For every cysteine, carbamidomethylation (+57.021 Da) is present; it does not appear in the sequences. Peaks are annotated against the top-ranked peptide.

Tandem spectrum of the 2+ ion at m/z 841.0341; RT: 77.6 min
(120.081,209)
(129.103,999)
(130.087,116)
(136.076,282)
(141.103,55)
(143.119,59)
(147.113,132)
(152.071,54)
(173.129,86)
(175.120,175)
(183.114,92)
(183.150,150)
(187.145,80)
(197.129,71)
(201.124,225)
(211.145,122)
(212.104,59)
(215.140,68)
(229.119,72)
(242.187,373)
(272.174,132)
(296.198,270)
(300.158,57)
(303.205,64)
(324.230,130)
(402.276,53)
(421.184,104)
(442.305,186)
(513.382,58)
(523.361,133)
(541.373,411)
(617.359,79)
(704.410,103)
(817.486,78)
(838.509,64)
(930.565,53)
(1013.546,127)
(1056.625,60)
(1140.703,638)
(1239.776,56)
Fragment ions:
129.10  y1-H2O+
130.09  y1-NH3+
147.11  y1+
173.13  a2+
183.11  b2-H2O+
183.15  int PI-CO
187.15  int TL-CO
197.13  int VP
201.12  b2+
211.15  int PI
215.14  int TL
242.19  int LK
296.20  b3-H2O+
303.21  y3+
324.23  int PII
402.28  y4+
442.31  b4+
513.38  a5+
523.36  b5-H2O+
541.37  b5+
617.36  y7+
817.49  y9+
930.57  y10+
1140.70  y12+
1239.78  y13+
What it could be:
1. VTLKVPIILSGSAVGVK	fairly high
Calculated monoisotopic mass: 1680.0549 Da
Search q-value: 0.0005
Protein: Large ribosomal subunit protein bL25 (RplY, Q1Q7H1)
Species: Kuenenia stuttgartiensis
Measured neutral mass: 1680.054 Da
Order taken from the database: V1-T2, L3-K4, P6-I7, L9-S10, G11-A13, G15-V16

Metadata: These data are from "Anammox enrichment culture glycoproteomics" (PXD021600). The study covers Candidatus Kuenenia stuttgartensis and Candidatus Brocadia sapporoensis. The sample: material: enrichment culture biomass. Protein digestion was performed with trypsin. Instrument = Q Exactive; fragmentation = HCD.